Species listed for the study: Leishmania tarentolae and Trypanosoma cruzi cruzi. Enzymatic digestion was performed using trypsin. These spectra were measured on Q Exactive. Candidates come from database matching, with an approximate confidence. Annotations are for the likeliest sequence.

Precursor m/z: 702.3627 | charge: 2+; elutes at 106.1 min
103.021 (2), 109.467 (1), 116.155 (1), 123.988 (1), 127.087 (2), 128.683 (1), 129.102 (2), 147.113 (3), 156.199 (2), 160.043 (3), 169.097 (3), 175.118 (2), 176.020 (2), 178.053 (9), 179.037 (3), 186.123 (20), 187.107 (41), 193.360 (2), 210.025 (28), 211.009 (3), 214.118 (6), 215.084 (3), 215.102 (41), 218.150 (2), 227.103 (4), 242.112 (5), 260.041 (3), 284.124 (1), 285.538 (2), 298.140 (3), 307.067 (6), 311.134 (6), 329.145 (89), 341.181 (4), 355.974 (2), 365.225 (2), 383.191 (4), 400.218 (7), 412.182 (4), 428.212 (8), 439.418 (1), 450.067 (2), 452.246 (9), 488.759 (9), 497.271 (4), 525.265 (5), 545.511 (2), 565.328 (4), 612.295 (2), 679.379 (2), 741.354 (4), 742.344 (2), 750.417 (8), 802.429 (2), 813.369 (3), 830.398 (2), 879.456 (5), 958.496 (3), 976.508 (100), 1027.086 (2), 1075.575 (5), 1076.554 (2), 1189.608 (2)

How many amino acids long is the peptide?
Number of residues: 13.

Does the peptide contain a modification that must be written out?
No, there is none to report.

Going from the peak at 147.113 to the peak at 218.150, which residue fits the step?
Between the peaks lies a gap of 71.037, matching alanine (A), for which the residue mass is 71.037.

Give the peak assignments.
y1 +K 147.113 | y2 +A 218.150 | y4 +SF 452.246 | y5 +L 565.328 | y6 +N 679.379 | y7 +A 750.417 | y8 +E 879.456 | y9 +P 976.508 | y9^2 488.759 | y10 +V 1075.575 | y11 +N 1189.608 | b2 +DV 215.102 | b3 +N 329.145 | b4 +V 428.212 | b5 +P 525.265 | y1-18 129.102 | y9-18 958.496 | b3-18 311.134 | a2 187.107 | a4 400.218 | a5 497.271 | internal VN-28 186.123 | internal VN 214.118 | internal PE 227.103 | internal PEA 298.140 | internal PEAN 412.182 | internal PEANLS 612.295

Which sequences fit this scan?
DVNVPEANLSFAK
Match probability: 99%

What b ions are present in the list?
b2, b3, b4 and b5.

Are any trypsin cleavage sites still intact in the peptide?
The peptide contains none.

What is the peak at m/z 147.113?
You are looking at y1 at m/z 147.113, which corresponds to the last residue (K), charge 1+.